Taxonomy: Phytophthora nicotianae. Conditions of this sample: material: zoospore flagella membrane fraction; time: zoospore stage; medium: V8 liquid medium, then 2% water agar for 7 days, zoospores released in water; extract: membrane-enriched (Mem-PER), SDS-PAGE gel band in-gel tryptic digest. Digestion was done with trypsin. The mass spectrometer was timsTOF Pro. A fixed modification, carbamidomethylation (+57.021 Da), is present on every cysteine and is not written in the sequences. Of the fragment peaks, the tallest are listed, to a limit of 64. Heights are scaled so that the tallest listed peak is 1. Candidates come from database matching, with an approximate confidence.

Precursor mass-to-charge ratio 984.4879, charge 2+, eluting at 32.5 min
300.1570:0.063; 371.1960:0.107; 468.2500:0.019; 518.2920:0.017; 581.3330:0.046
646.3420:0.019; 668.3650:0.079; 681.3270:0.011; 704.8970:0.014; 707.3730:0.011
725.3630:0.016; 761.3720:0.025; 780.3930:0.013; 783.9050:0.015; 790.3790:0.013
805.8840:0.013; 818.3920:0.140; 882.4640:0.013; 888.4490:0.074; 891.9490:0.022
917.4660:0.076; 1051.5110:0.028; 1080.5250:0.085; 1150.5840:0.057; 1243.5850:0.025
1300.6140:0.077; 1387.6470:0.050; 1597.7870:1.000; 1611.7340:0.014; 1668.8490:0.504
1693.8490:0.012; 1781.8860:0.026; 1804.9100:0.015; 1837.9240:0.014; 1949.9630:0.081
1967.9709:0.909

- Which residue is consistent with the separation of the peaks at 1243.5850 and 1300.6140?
  Taking the difference yields 57.0290, in agreement with glycine (G), residue mass 57.0215.

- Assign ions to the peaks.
  1597.7870 (y14); 1967.9709 (parent); 818.3920 (y7); 371.1960 (b4); 1080.5250 (y9); 668.3650 (b7); 1300.6140 (y11); 917.4660 (y8); 888.4490 (b9); 300.1570 (b3); 1150.5840 (b11); 1387.6470 (y12); 581.3330 (b6); 1051.5110 (b10); 1781.8860 (y16); 761.3720 (y6); 1243.5850 (y10); 468.2500 (b5); 646.3420 (y5); 518.2920 (y4); 790.3790 (y14-H2O^2+); 882.4640 (y16-H2O^2+); 707.3730 (b8-H2O); 681.3270 (int. PLSGYY)

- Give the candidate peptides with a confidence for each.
    DAIAPLSGYYVGDQEEIK, secure, 99%

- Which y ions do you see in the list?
  y4, y5, y6, y7, y8, y9, y10, y11, y12, y14 and y16.

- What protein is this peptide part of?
  Phosphoglycerate mutase (L914_16306, W2MNP3), residues 244 to 261; number of other genes with the same peptide: 2.

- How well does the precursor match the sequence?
  Taking 984.4835 as the calculated m/z, the error equals +4.5 ppm.

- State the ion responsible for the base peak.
  The peak at m/z 1597.7870 is y14: the last 14 residues (PLSGYYVGDQEEIK), charge 1+.